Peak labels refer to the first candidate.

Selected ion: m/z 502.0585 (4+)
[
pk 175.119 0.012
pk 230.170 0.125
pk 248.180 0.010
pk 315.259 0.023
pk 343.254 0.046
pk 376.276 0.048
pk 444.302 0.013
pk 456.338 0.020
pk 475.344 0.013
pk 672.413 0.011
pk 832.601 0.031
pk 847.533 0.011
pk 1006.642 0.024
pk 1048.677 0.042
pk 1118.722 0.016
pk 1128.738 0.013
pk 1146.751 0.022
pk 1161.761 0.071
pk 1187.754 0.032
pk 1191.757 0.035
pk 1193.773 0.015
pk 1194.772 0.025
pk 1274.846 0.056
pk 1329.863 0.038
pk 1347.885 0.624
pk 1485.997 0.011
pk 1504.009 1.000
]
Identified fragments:
376.276 y1 +K(tmt)
475.344 y2 +V
343.254 b1 +(tmt)-I
444.302 b2 +T
315.259 a1
230.170 cleaved tag
Candidate sequences: {"(tmt)-ITLQDK(tmt)QNMVK(tmt)": 0.90}
PTMs: a TMT 6/10/11-plex tag on the N-terminus, a TMT 6/10/11-plex tag on K6 and a TMT 6/10/11-plex tag on K11 | Formula: C80[13C]12H160N19[15N]3O24S | Share of listed intensity explained: 11% | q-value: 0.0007 | From protein: Sorting nexin-9 (SNX9, Q9Y5X1) | Position in protein: 529-539 | Taxon: Homo sapiens | Precursor neutral mass: 2004.205 Da | Residues the ladder does not order: L3-M9

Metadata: The sample was obtained from Homo sapiens. Recorded for this sample: material: esophageal biopsy; multiplexed: Barrett's esophagus, paired adjacent normal and non-Barrett's control biopsies. Proteins were subjected to digestion with trypsin. Mass spectrometer used: Q Exactive HF-X. The software merged each recognised isotope cluster into one peak at charge 1.